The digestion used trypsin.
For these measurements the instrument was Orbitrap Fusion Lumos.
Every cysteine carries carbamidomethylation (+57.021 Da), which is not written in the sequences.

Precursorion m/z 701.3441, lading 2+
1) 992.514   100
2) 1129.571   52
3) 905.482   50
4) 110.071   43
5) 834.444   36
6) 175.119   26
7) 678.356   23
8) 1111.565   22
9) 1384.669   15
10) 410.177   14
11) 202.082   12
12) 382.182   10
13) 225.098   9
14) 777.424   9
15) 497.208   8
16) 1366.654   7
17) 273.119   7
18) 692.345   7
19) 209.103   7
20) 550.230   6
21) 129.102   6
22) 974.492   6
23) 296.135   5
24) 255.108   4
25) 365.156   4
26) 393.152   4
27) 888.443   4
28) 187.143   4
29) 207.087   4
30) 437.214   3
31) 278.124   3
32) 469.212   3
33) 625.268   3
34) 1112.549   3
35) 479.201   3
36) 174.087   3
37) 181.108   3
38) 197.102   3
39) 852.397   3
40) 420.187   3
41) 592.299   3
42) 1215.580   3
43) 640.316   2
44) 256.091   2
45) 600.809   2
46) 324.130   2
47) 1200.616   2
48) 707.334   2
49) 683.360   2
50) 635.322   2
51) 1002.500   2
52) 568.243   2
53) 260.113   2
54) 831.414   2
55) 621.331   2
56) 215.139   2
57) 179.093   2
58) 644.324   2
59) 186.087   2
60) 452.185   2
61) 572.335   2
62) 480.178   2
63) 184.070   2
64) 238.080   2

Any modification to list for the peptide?
No, none to report.

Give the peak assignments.
- y_1 +R, 175.119
- y_3 +FD, 437.214
- y_5 +AI, 621.331
- y_6 +G, 678.356
- y_7 +V, 777.424
- y_8 +G, 834.444
- y_9 +A, 905.482
- y_10 +S, 992.514
- y_11 +H, 1129.571
- y_12 +A, 1200.616
- y_12++, 600.809
- y_13++ +S, 644.324
- b_2 +NS, 202.082
- b_3 +A, 273.119
- b_4 +H, 410.177
- b_5 +S, 497.208
- b_6 +A, 568.243
- b_7 +G, 625.268
- b_10 +VGA, 852.397
- b_12 +IF, 1112.549
- y_3-NH3, 420.187
- y_11-H2O, 1111.565
- y_12-NH3++, 592.299
- y_13-H2O++, 635.322
- b_2-H2O, 184.070
- b_3-H2O, 255.108
- b_3-NH3, 256.091
- b_4-NH3, 393.152
- b_5-H2O, 479.201
- b_5-NH3, 480.178
- a_2, 174.087
- a_4, 382.182
- a_5, 469.212
- precursor-H2O++, 692.345
- int. AH-CO, 181.108
- int. HS-CO, 197.102
- int. HS-H2O, 207.087
- int. AH, 209.103
- int. HS, 225.098
- int. SAH-H2O, 278.124
- int. SAH, 296.135
- H immonium, 110.071

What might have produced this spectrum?
NSAHSAGVGAIFDR
Certainty: secure, 99%

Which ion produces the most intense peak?
m/z 992.514: y_10, the last 10 residues (SAGVGAIFDR), charge 1+.